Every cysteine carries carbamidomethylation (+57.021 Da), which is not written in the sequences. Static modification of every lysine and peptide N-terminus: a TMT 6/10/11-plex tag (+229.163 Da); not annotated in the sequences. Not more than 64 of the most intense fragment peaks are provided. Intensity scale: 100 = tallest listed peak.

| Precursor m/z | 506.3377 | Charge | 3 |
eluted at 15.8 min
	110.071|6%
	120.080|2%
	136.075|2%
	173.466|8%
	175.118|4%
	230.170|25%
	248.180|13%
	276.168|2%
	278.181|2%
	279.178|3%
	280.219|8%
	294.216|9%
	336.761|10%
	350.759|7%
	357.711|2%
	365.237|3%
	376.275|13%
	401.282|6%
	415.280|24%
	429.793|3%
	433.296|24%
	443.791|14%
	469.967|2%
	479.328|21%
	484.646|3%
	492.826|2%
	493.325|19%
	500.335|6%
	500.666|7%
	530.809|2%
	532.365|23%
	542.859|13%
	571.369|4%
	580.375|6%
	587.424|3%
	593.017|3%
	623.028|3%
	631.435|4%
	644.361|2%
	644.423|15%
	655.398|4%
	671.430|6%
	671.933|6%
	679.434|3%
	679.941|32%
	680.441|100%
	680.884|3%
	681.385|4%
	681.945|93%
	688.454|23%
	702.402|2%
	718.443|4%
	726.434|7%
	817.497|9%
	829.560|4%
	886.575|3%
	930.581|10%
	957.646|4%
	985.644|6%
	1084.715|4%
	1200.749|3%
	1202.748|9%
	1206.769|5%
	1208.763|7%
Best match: KIEGVVGK
Chance of being right: 99%
Elemental formula: C61[13C]12H128N13[15N]3O17
Error: -2.9 ppm
Bond coverage: 7 of 7
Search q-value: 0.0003
Protein: Nucleoporin POM152 (POM152, G0SB44)
Order not fixed by the main ion series: none
Peak assignments: intact tag (230.170), b1²⁺ (294.216), b2²⁺ (350.759), y1 (376.275), b3²⁺ (415.280), y2 (433.296), b4²⁺ (443.791), b5²⁺ (493.325), precursor-H2O³⁺ (500.335), precursor-NH3³⁺ (500.666), y3 (532.365), b6²⁺ (542.859), b7²⁺ (571.369), b1 (587.424), y4 (631.435), y5-NH3 (671.430), y5 (688.454), y6 (817.497), b3 (829.560), b4 (886.575), y7 (930.581), a5 (957.646), b5 (985.644), b6 (1084.715)

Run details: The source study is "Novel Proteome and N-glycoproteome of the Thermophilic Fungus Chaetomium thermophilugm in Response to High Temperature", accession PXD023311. Sample from Thermochaetoides thermophila. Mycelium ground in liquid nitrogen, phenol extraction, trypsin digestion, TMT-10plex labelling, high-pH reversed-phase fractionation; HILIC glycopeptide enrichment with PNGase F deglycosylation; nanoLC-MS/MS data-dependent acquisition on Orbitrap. The sample: strain: CGMCC 3.17990; material: mycelium; medium: CCM medium; time: 3 days growth; temperature: 30, 50 and 55 °C mixed in one TMT set; fraction: 17. Enzyme used for proteolysis: trypsin. Instrument used: Q Exactive Plus. Fragmentation used: HCD.